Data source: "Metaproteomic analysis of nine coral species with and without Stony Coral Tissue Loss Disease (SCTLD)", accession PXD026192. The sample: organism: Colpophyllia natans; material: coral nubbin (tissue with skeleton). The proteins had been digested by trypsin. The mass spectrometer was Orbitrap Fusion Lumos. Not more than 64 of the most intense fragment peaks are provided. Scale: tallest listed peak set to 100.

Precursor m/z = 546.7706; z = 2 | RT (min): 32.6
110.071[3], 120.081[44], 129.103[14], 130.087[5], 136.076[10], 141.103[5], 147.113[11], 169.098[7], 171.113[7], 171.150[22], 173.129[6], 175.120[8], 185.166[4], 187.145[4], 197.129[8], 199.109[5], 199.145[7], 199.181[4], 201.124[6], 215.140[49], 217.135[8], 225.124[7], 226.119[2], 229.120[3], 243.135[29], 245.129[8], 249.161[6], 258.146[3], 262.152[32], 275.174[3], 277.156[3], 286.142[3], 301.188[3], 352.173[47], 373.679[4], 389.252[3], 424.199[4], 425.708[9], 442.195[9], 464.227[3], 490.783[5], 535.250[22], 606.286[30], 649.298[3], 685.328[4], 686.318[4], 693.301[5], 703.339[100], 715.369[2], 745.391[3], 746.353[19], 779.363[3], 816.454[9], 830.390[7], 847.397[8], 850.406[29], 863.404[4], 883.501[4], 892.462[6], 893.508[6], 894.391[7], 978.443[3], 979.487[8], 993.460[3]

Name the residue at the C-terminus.
R, arginine.

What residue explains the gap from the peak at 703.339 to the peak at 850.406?
The peaks are 147.067 apart, matching phenylalanine (F) with residue mass 147.068.

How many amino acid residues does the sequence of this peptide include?
It contains 10 residues.

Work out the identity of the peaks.
175.120 y1 | 262.152 y2 | 535.250 y5 | 606.286 y6 | 703.339 y7 | 352.173 y7++ | 850.406 y8 | 425.708 y8++ | 243.135 b2 | 685.328 y7-H2O | 686.318 y7-NH3 | 225.124 b2-H2O | 215.140 a2 | 141.103 int(PA-CO) | 169.098 int(PA) | 217.135 int(FP-CO) | 226.119 int(PAG) | 245.129 int(FP) | 442.195 int(PAGTD) | 120.081 F immonium

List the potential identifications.
EIFPAGTDSR
Match confidence: high

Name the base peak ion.
m/z 703.339 represents y7, namely the last 7 residues (PAGTDSR), charge 1+.

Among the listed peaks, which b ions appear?
b2.

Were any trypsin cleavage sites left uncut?
The peptide contains none.

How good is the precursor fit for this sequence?
The calculated m/z comes out at 546.7696, for an error of +1.7 ppm.